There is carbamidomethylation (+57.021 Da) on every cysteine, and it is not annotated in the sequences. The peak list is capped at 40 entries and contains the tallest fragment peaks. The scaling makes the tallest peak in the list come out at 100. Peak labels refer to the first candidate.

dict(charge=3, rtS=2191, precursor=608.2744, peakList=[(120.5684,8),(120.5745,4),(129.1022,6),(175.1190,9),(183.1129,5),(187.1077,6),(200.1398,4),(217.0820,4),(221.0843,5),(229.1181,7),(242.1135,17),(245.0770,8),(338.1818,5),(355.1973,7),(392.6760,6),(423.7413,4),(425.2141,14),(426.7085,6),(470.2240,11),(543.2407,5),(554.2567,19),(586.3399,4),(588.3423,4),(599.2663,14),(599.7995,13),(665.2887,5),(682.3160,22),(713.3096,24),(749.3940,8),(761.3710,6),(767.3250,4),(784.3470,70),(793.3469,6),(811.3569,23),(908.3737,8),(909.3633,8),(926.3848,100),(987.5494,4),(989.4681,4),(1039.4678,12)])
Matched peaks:
175.1190	y1
338.1818	y2
425.2141	y3
554.2567	y4
682.3160	y5
811.3569	y6
926.3848	y7
1039.4678	y8
242.1135	b2
355.1973	b3
470.2240	b4
599.2663	b5
713.3096	b6
784.3470	b7
665.2887	y5-NH3
793.3469	y6-H2O
908.3737	y7-H2O
909.3633	y7-NH3
767.3250	b7-NH3
217.0820	int ES
229.1181	int LD
245.0770	int DE
Best hit: (+26.02)-SQLDENAIDEQESYR [0.85]
Mods: an acetaldehyde adduct on the N-terminus
Intensity explained: 80%
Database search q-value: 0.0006
Organism: Caenorhabditis elegans

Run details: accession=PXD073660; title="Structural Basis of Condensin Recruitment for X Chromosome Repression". Species of origin: Caenorhabditis elegans. Experimental condition: treatment: BS3 cross-linking; dose: 0.5 mM BS3; extract: in-gel trypsin digest of cross-linked bands. Enzyme used for proteolysis: trypsin. Instrument for these spectra: Orbitrap Ascend.